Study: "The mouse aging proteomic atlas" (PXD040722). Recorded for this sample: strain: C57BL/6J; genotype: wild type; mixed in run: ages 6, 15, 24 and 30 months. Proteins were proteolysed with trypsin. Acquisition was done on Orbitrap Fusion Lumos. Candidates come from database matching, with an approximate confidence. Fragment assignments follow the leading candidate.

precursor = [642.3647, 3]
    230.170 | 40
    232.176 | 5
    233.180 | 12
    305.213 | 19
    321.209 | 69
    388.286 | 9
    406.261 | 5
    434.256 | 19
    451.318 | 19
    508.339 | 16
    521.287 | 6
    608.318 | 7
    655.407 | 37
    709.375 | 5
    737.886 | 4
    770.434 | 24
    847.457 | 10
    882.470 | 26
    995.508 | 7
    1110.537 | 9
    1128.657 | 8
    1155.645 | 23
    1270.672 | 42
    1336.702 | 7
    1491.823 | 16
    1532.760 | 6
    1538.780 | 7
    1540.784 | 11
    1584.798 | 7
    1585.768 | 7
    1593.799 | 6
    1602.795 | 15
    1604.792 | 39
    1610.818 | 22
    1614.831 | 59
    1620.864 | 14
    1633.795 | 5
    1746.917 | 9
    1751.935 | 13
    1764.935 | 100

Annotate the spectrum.
1270.672 → b6
655.407 → y3
770.434 → y4
1155.645 → b5
451.318 → y1
305.213 → tag ion
434.256 → b1
508.339 → y2
1491.823 → y8
608.318 → b3
521.287 → b2
709.375 → b7++
406.261 → a1
737.886 → b8++

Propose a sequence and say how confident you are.
(+304.21)-ESSK(+304.21)DDFGK(+304.21)
Estimated probability: 99%
Runners-up: none

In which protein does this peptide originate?
Titin (Ttn, A2ASS6), residues 26162 to 26170.

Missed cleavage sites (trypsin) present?
1 left uncut: after K4.

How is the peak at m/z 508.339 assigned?
The ion observed at m/z 508.339 is y2. It represents the last 2 residues (GK), charge 1+.